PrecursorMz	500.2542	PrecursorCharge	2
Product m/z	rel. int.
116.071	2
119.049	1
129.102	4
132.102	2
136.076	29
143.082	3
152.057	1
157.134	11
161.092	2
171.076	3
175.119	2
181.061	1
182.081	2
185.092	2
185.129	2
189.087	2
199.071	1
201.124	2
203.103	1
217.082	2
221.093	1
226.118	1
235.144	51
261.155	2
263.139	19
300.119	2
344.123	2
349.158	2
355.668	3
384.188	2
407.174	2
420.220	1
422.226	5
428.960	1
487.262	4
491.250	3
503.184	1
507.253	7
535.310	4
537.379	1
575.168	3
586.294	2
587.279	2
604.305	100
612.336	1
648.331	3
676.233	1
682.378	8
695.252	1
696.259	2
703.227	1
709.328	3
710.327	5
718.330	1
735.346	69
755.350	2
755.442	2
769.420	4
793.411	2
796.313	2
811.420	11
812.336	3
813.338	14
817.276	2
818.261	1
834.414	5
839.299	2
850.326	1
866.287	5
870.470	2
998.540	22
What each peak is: 422.226 is y4, 535.310 is y5, 682.378 is y6, 811.420 is y7, 189.087 is b2, 129.102 is y1-H2O, 203.103 is y4-NH3++, 793.411 is y7-H2O, 171.076 is b2-H2O, 300.119 is b3-H2O, 161.092 is a2, 491.250 is parent-H2O++
Best hit: STEFISSTK
Confidence in the match: 90%
Next best: none
Modifications: none | Elemental formula: C43H70N10O17 | Precursor error: +1.8 ppm | Matched intensity: 10%

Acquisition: The sample was taken from Homo sapiens. Sample details: material: primary tumor tissue (colon); clinical group: colorectal adenocarcinoma; extract: HLA class I peptides (W6/32 immunoprecipitation). Digestion enzyme: none used. These spectra were measured on Orbitrap Ascend.